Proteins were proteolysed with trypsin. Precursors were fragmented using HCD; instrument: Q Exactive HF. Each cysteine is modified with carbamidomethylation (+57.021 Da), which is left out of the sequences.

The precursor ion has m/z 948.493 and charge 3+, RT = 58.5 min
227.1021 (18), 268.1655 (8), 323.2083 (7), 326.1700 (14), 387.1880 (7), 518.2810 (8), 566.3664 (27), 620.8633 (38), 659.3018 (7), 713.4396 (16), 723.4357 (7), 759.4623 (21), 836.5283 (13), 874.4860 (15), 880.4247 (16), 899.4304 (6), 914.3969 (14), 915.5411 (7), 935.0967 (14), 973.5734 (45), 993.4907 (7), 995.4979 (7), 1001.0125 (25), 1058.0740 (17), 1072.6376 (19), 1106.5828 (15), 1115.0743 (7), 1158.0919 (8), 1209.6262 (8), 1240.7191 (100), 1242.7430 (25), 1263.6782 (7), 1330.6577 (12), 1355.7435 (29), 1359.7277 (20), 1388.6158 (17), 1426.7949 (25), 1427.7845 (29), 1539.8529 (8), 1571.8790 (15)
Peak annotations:
- y4, 518.2810
- y6 +KL, 759.4623
- y7 +D, 874.4860
- y8 +V, 973.5734
- y9 +V, 1072.6376
- y11 +PA, 1240.7191
- y11++, 620.8633
- y12 +D, 1355.7435
- y13 +A, 1426.7949
- y14 +L, 1539.8529
- y19++, 1001.0125
- y22++ +SNL, 1158.0919
- y3-H2O, 387.1880
- internal-PAV, 268.1655
Proposed sequence: IAAGDTSNLGDTSTLADPAVVDKLLEEK - 90%
Mods: none
Elemental formula: C121H203N31O47
Explained intensity: 50%
Precursor neutral mass: 2842.457 Da
Order not fixed by the main ion series: I1-T6, S7-L9, G10-T14, P18-A19, K23-L24, L25-K28